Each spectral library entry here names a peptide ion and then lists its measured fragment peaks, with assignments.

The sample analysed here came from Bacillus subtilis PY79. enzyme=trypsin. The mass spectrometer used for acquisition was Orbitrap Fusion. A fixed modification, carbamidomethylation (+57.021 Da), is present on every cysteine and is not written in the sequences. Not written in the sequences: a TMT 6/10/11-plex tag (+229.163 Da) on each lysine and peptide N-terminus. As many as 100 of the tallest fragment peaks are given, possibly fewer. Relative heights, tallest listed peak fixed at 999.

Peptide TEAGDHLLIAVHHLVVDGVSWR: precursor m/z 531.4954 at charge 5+
110.071 751 imm(H)
120.081 79
136.076 34
175.119 229 y1
176.160 32
178.236 23
187.087 31
199.181 21
223.156 44 int(HL-CO)
226.119 27
230.171 191 whole tag
235.108 28
241.632 23
243.135 24
246.124 106 int(SW-CO)
248.181 154
251.151 50 int(HL)
259.123 21
259.266 451
263.154 24
274.119 82 int(SW)
292.690 34
298.175 25
315.177 42
317.176 58
344.173 54 y2-NH3
345.199 42
350.219 26 int(HLV)
350.761 28
354.717 22
361.199 171 y2
376.277 249
404.236 75
407.303 37
413.194 21
419.239 42
421.261 65
428.824 22
431.205 33 y3-NH3
447.314 100
448.232 886 y3
454.262 63
460.262 40 b2
464.315 33
464.817 267
477.751 80
482.258 181
504.300 185
504.337 61
514.284 46
534.294 54
534.341 35
547.302 39 y4
558.317 55
570.346 56
579.996 32
584.374 59
588.358 120
590.836 64
595.342 65
604.323 179 y5
643.404 40
655.411 33
671.401 84
703.349 587 b5
718.435 30
719.350 132 y6
726.419 27
730.422 44
756.488 29
766.403 36
770.491 49
784.486 72
804.484 74
812.412 287 a6
812.949 22
822.397 60 b6-H2O
832.480 202
837.471 21
840.408 999 b6
905.569 97
917.507 20
925.497 100 a7
935.482 41 b7-H2O
953.491 576 b7
1038.580 45 a8
1066.577 599 b8
1176.606 41
1179.660 399 b9
1250.700 775 b10
1321.773 47 a11
1345.811 52
1349.768 295 b11
1422.892 63
1458.833 83 a12
1486.830 344 b12
1592.988 194
1595.890 115 a13
1623.887 221 b13
1736.970 67 b14
Estimated confidence: 99%

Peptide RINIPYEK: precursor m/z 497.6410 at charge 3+
110.072 44
120.081 18
136.076 21 imm(Y)
176.160 23
178.236 11
188.160 17
218.150 20
230.171 195 whole tag
233.129 70
236.184 22
246.166 15
248.181 70
249.690 13
255.169 11
259.266 819
261.124 33
271.703 15
276.180 12
309.229 11
329.183 23
329.239 11
344.251 22
349.246 20
369.246 36
376.277 227 y1
384.245 23
386.272 74 b1
390.167 17 int(PYE)
412.313 37
437.287 26
442.324 20
454.335 33
469.335 10
476.295 25
482.330 95 b2-NH3
487.309 39 y2-H2O
489.284 17
505.320 258 y2
510.251 12
516.383 39
539.343 13
540.358 18
554.351 23
568.378 68
570.359 12
571.377 16
585.406 148 a3
594.324 15
596.373 403 b3-NH3
607.310 27
608.308 51
613.400 441 b3
636.393 153
651.381 11
657.891 12
659.353 30
664.436 24
668.384 326 y3
678.368 11
681.463 85
695.375 11
698.489 894 a4
709.457 119 b4-NH3
726.484 116 b4
753.515 46
765.436 584 y4
779.546 35
781.510 97
795.542 48 a5
819.437 15
820.515 71
823.538 143 b5
836.456 95
852.582 16
878.520 18 y5
880.579 37
958.606 109 a6
969.578 11 b6-NH3
975.528 13 y6-NH3
986.599 85 b6
1087.645 89 y7-H2O
1104.630 14
1115.644 114 b7
1133.657 142
1157.627 18
1174.659 80
1176.653 67
1204.654 10
1244.719 13
1261.749 37
1315.765 98
1332.783 405
1361.785 31
1472.894 17
1490.913 999 p
Estimated confidence: 99%

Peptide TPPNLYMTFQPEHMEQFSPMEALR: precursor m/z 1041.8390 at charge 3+
101.071 53 imm(Q)
110.072 289 imm(H)
115.087 25
120.081 185 imm(F)
136.076 326 imm(Y)
155.082 30
175.119 145 y1
176.160 95
178.239 25
181.097 22
188.160 53
193.108 58
199.108 24 int(PE-CO)
207.098 26
209.093 31 int(PE-H2O)
212.103 65 int(PN)
221.129 56 int(TF-CO)
226.119 31 int(QP)
227.103 25 int(PE)
230.171 458 whole tag
240.099 29
248.181 165
249.099 24 int(EH-H2O)
249.123 30 int(TF)
259.268 999
267.110 25 int(EH)
269.107 72 int(HM)
276.135 44 int(FQ)
283.141 28
287.192 79
297.120 24
303.224 137 a1
309.157 92 int(PPN)
315.178 31
325.188 55 int(PNL)
329.240 23
331.219 219 b1
336.167 23
358.144 51 int(PME)
359.241 83 y3
360.156 22
364.162 58 int(PEH)
376.277 108
378.149 53 int(YMT-H2O)
380.140 41 int(EHM-H2O)
384.245 28
394.246 90
396.159 23 int(YMT)
398.150 32 int(EHM)
422.241 92 int(PPNL)
426.144 30
429.182 43 int(PMEA)
447.199 33
458.262 52
475.194 35
488.250 25 int(PNLY)
495.202 27 int(PEHM)
521.294 23
557.309 57
585.304 116 int(PPNLY)
606.234 24
624.244 32 int(PEHME)
639.368 367 b4
699.349 31 y6-NH3
716.375 163 y6
724.457 94 a5
737.369 23
752.307 37 int(PEHMEQ)
752.452 695 b5
786.384 25 y7-NH3
799.382 51
803.410 161 y7
817.394 46
836.435 61
887.520 82 a6
897.503 23 b6-H2O
915.515 254 b6
936.465 34
950.478 210 y8
981.489 26
986.404 24
1046.556 111 b7
1060.528 32 y9-H2O
1061.517 51 y9-NH3
1078.535 202 y9
1092.520 50
1120.562 45
1129.591 52 b8-H2O
1147.600 68 b8
1189.567 55 y10-H2O
1207.577 311 y10
1248.709 28
1266.670 36 a9
1276.662 26 b9-H2O
1294.669 42 b9
1338.618 326 y11
1415.701 31
1422.729 38 b10
1475.672 200 y12
1701.767 154 y14
Estimated confidence: 99%

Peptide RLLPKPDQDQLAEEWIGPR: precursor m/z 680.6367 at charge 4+
101.071 18 imm(Q)
102.055 40 imm(E)
110.072 83
120.081 43
133.043 21
136.076 95
145.061 22
159.092 54 imm(W)
159.133 18
173.056 92
173.093 27
175.119 25 y1
176.160 43
178.237 22
188.160 23
213.088 20
230.171 286 whole tag
248.182 293
255.146 22 y2-NH3
259.271 999
262.151 19
292.727 20
302.099 52
312.168 48 y3-NH3
315.265 20
329.194 65 y3
346.925 22
352.253 25
376.277 198
386.263 32
415.183 30
426.616 23
442.279 56 y4
455.319 20
473.294 42
473.331 18
490.320 48
503.305 28
507.643 18
523.346 77
533.881 63 b5++
616.404 81
628.358 93 y5
636.357 30
636.890 18
648.376 26
660.890 39
670.415 53
705.380 60
741.451 22
742.424 47
757.402 92 y6
769.974 24
796.388 72
798.473 18
816.977 25 b10-NH3++
833.093 18
833.762 30
839.430 22
867.426 111
868.039 19
886.444 120 y7
913.496 28
914.413 27
933.015 24
957.481 200 y8
966.495 46
982.077 20 b13++
1049.727 91 b5-NH3
1070.562 55 y9
1073.532 27
1118.701 138
1121.612 21
1198.624 24 y10
1206.848 19
1207.686 35
1261.808 49 b7-NH3
1278.833 459 b7
1279.742 65
1293.751 30
1363.783 30
1376.658 68
1406.890 37 b8
1449.934 68
1504.892 75 b9-NH3
1521.919 959 b9
1538.948 76
1554.872 103
1621.979 167 a10
1625.906 105
1649.976 366 b10
1664.864 33
1681.903 41
1763.058 36 b11
1817.096 47
1834.103 37 b12
1881.040 310
1974.227 52
2039.171 630
2654.391 116
Estimated confidence: 99%

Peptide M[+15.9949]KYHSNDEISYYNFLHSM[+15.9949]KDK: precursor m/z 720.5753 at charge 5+
110.071 130 imm(H)
120.081 89 imm(F)
136.076 227 imm(Y)
150.115 24
159.133 30
175.119 23
176.160 43
188.160 31
230.171 261 whole tag
248.181 124
255.146 41
259.266 999
273.213 32
278.114 28
301.244 26
315.264 38
376.277 172 y1
377.239 33
386.236 18
414.292 22
448.277 22
467.240 20
473.330 39
491.304 25 y2
544.368 33
555.840 20
578.851 19
616.455 22
640.388 24
764.915 31
774.473 28
779.520 27
780.424 26
797.421 31
805.535 23
831.926 22
848.562 48 y3
860.504 25
861.505 87
898.555 20
905.584 51
931.600 64 y4-CH4SO
942.595 57
970.589 98 b4-CH4SO
972.016 22
972.528 33
991.601 37
994.581 45
997.566 34
998.565 74
1014.519 19
1018.633 321 y5-CH4SO
1027.507 33
1034.578 38 b4
1057.622 47 b5-CH4SO
1065.611 21 y5-NH3
1075.631 36
1082.631 71 y5
1110.652 25
1122.620 20
1137.668 43
1155.689 303 y6-CH4SO
1172.651 188
1181.711 27
1209.707 107
1211.628 19
1219.688 108 y6
1236.653 82
1265.645 25
1268.778 97 y7-CH4SO
1280.745 67
1282.669 172
1283.689 97
1284.714 28
1286.693 239 b7-CH4SO
1332.775 35 y7
1350.692 122 b7
1387.745 105
1415.735 354 b8-CH4SO
1415.849 50 y8-CH4SO
1451.737 33 a8
1479.734 221 b8
1500.808 51
1529.868 78
1587.859 24
1597.842 203
1615.855 90 b10-CH4SO
1661.841 191 b10-H2O
1679.852 50 b10
1692.955 63 y10-CH4SO
1750.918 42
1760.907 59
1778.916 71 b11-CH4SO
1825.905 33
1842.909 22 b11
1856.020 18 y11-CH4SO
1913.977 31
2003.039 66
2056.024 119 b13-CH4SO
2120.018 36 b13
Estimated confidence: 99%

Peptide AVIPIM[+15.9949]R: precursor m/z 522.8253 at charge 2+
100.087 12
110.071 32
158.092 14 y1-NH3
167.093 41
175.119 65 y1
176.160 19
178.235 11
188.160 11
230.171 100 whole tag
241.130 23
248.181 26
259.263 370
273.213 20 a1
301.208 39 b1
305.710 13
372.282 33 a2
376.276 33
400.277 106 b2
442.597 25
451.268 29
468.294 39 y4-CH4SO
485.366 33 a3
491.250 12
501.339 10
501.672 15
513.361 248 b3
515.316 18
551.838 33
560.361 17
579.849 21
580.350 41
581.379 16 y5-CH4SO
588.841 19
610.415 13 b4
680.447 26 y6-CH4SO
695.504 51 a5
723.499 63 b5
751.486 39
805.498 16
806.533 11 b6-CH4SO
822.517 268
867.554 12
886.515 15
886.589 15
924.585 26
980.647 999
1001.560 11
1344.871 28
Estimated confidence: 90%
Runners-up: AVIPLM[+15.9949]R, 5%